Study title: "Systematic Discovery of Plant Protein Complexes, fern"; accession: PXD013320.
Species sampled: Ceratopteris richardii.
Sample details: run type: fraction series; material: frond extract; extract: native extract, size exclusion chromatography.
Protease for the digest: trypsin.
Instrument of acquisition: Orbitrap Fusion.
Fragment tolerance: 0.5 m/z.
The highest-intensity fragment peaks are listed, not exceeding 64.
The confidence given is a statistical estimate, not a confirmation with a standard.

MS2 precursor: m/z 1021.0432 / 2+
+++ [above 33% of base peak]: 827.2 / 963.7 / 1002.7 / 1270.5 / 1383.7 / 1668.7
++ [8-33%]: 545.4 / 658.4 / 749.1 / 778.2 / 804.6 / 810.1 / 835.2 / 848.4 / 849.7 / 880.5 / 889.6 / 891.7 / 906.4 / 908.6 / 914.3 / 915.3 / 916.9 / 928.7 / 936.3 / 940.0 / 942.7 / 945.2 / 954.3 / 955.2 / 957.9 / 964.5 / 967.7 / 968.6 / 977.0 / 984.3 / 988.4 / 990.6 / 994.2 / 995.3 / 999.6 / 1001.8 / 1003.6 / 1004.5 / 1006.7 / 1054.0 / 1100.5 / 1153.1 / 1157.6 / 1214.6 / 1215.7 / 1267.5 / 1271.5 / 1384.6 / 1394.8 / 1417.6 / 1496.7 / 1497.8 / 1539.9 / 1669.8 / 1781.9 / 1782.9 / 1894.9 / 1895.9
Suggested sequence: DTERPVEGSEGLILGDLLK
Confidence in the match: confident
Next best: none found
Modifications: none | Molecular formula: C88H149N23O32 | Monoisotopic mass: 2040.0739 Da | Precursor mass error: -1.0 ppm | Organism: Ceratopteris richardii | Precursor neutral mass: 2040.072 Da | Residues whose order the peaks leave open: T2-E3, P5-E7, S9-E10, G11-L12, G15-D16
Ions assigned: 545.4: y5+, 658.4: y6+, 827.2: b7+, 848.4: y16++, 963.7: y18++, 1100.5: b10+, 1157.6: y11+, 1214.6: y12+, 1215.7: y12+ isotope, 1270.5: b12+, 1271.5: b12+ isotope, 1383.7: b13+, 1384.6: b13+ isotope, 1496.7: b14+, 1497.8: b14+ isotope, 1539.9: y15+, 1668.7: b16+, 1669.8: b16+ isotope, 1781.9: b17+, 1894.9: b18+, 1895.9: b18+ isotope